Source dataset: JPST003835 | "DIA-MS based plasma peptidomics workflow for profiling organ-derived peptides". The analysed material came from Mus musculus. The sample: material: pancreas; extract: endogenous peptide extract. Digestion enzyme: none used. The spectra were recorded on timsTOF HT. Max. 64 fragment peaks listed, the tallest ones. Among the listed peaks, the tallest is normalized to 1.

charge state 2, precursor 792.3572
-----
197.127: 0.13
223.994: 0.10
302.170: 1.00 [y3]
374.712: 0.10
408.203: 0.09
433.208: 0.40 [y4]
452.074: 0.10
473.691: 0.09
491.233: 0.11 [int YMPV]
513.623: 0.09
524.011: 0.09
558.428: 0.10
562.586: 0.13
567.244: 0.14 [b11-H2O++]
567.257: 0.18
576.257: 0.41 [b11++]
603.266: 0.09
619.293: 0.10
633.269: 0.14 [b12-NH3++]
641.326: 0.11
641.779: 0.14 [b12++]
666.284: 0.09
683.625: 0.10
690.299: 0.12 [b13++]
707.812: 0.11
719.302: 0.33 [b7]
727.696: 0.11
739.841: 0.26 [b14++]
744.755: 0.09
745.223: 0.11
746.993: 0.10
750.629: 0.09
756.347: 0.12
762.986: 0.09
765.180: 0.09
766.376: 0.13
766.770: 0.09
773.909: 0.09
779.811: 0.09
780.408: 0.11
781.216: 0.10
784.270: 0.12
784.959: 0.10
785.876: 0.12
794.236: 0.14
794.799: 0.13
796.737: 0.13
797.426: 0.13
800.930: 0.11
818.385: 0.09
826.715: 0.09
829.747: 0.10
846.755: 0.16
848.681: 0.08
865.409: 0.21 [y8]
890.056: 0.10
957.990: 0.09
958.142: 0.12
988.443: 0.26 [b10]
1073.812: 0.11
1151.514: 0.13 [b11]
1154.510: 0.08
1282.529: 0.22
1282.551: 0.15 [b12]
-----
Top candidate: GEMKGSEPATYMPVS
ID confidence: probable
Modified residues: none | Elemental formula: C67H106N16O24S2 | Monoisotopic mass: 1582.7007 Da | Mass error: -0.6 ppm | Intensity explained: 41% | Backbone bonds with an ion: 6 of 14 | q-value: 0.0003 | Precursor neutral mass: 1582.700 Da